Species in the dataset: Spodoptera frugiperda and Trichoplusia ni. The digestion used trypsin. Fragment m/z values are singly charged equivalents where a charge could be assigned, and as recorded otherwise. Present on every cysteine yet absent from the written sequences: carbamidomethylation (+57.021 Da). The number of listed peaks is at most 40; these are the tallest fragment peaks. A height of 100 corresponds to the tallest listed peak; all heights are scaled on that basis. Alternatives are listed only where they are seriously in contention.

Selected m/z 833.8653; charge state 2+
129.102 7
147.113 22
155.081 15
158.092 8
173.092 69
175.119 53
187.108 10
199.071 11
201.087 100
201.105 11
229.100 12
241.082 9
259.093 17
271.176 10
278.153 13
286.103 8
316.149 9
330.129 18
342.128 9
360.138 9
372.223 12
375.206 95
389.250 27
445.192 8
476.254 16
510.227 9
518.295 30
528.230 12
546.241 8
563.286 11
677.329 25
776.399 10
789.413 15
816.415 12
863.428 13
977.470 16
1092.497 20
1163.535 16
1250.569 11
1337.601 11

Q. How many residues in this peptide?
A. 16 amino acid residues.

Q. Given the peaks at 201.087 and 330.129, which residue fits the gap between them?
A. Gap: 129.042 | Match: glutamate (E) | Residue mass: 129.043

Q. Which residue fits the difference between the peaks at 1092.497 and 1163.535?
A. Observed difference: 71.038. Matching residue: alanine (A). Residue mass: 71.037.

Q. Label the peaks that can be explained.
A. 201.087 -> b2, 375.206 -> y3, 173.092 -> a2, 677.329 -> y6, 147.113 -> y1, 1092.497 -> y10, 330.129 -> b3, 259.093 -> internal-EE, 977.470 -> y9, 1163.535 -> y11, 476.254 -> y4, 863.428 -> y8, 278.153 -> y2, 229.100 -> internal-PM, 563.286 -> y5, 1250.569 -> y12, 1337.601 -> y13, 201.105 -> internal-PM-CO, 187.108 -> internal-SV, 776.399 -> y7, 241.082 -> internal-EE-H2O, 129.102 -> y1-H2O

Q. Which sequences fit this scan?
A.
1. AEESSADNSVNSTPMK - confident, 99%

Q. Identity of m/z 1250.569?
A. m/z 1250.569 is y12: the last 12 residues (SADNSVNSTPMK), charge 1+.